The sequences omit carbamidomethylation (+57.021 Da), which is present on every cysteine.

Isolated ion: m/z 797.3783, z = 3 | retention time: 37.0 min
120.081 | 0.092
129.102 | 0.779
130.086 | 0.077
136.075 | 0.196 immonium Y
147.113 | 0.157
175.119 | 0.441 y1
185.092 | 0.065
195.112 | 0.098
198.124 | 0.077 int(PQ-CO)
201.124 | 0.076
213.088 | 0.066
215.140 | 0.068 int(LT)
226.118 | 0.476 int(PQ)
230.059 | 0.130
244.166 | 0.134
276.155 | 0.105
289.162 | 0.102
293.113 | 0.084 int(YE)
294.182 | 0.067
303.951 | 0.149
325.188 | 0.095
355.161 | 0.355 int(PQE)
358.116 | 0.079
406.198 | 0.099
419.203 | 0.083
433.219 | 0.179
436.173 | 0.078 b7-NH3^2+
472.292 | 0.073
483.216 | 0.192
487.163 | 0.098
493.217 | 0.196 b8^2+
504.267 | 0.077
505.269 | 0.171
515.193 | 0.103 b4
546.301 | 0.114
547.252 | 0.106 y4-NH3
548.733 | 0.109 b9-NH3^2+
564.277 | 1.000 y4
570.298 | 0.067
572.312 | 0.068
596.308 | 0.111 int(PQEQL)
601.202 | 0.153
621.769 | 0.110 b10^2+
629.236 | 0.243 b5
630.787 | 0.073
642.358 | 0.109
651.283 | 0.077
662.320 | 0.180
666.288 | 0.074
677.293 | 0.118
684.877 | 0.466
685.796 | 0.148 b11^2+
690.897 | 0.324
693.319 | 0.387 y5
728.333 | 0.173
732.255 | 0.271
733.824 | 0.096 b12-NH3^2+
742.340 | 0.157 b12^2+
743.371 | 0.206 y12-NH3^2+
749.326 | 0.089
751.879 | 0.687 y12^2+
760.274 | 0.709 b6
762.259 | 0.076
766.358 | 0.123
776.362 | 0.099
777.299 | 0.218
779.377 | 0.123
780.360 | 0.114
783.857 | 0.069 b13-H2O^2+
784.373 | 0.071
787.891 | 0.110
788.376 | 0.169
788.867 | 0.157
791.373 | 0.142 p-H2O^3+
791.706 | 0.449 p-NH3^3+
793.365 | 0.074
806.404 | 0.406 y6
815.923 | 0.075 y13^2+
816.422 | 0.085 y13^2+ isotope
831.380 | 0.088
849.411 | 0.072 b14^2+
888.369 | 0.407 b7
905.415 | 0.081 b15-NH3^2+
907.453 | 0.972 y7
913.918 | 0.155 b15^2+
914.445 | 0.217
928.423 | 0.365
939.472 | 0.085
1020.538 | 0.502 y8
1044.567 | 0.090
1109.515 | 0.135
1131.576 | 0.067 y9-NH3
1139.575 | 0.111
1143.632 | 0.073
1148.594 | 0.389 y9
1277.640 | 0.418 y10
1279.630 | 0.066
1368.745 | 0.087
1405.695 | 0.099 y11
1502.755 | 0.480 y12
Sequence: M[+15.9949]QQE[-18.0106]NMKPQEQLTLEPYER
Confidence: 0.85
Alternative assignments: anything else, probability 0.15
Chemical formula: C101H160N28O35S2
Calculated monoisotopic mass: 2389.1042 Da
Error: +3.7 ppm
Intensity explained: 57%
Protein: rRNA 2'-O-methyltransferase fibrillarin (FBL, P22087)
Residues: 286-304
Taxon: Homo sapiens
Observed mass: 2389.113 Da
Order taken from the database: M1-E4, P16-E18

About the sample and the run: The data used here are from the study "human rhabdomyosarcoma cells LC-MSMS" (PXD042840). The sample derives from Homo sapiens. Sample details: run type: blank. Enzyme: trypsin. Setup: Q Exactive HF, HCD.